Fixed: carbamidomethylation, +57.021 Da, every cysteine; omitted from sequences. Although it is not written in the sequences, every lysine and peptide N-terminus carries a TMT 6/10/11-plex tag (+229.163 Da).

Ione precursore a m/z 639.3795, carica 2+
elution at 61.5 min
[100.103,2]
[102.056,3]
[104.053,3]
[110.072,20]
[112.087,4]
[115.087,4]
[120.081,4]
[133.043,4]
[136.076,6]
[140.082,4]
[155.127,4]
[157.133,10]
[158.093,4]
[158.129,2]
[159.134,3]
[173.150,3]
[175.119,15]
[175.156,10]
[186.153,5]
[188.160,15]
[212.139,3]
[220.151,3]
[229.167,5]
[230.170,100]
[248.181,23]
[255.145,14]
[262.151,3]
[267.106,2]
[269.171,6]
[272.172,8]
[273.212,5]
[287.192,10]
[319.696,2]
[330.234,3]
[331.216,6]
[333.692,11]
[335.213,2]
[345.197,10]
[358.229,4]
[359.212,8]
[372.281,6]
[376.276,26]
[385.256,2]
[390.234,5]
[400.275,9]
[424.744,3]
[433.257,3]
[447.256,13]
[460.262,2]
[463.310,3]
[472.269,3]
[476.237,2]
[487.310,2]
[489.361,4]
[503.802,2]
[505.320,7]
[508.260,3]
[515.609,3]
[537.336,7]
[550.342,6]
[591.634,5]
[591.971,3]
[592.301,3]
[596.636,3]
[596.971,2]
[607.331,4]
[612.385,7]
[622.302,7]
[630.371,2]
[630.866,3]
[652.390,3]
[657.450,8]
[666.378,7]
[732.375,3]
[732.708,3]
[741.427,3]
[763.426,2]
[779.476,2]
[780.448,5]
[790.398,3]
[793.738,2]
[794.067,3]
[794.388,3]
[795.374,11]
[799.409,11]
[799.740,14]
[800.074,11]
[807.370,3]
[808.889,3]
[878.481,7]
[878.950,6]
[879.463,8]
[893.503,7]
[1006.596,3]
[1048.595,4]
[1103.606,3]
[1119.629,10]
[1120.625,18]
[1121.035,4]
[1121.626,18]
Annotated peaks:
ion	m/z
y(1)	175.119
y(2)	272.172
y(3)	385.256
y(5)	612.385
y(6)	741.427
y(7)	878.481
b(1)	287.192
b(2)	400.275
b(3)	537.336
b(4)	666.378
b(4) 2+	333.692
b(5) 2+	390.234
b(6)	893.503
b(6) 2+	447.256
b(7)	1006.596
b(7) 2+	503.802
y(1)-NH3	158.093
y(2)-NH3	255.145
a(2)	372.281
parent-H2O 2+	630.371
parent-NH3 2+	630.866
imm(E)	102.056
imm(H)	110.072
imm(R-NH3)	112.087
whole tag	230.170
Proposed sequence: GIHELNLPR
ID confidence: very high
Formula: C54[13C]4H97N16[15N]O15 | Mass error: -0.8 ppm | Protein: Serpin A3-8 (SERPINA3-8, A6QPQ2) | Protein positions: 304-312 | Taxon: Bos taurus | Order taken from the database: none

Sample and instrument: Sample source (organism): Bos taurus. BCA protein assay; 35 µg protein reduced (DTT), alkylated (IAA), acetone-precipitated, trypsin-digested; TMT sixplex labelling with pooled internal standard; DDA LC-MS/MS on Q Exactive. Sample conditions: material: serum. Peptides were produced with trypsin as the protease. Run on Q Exactive.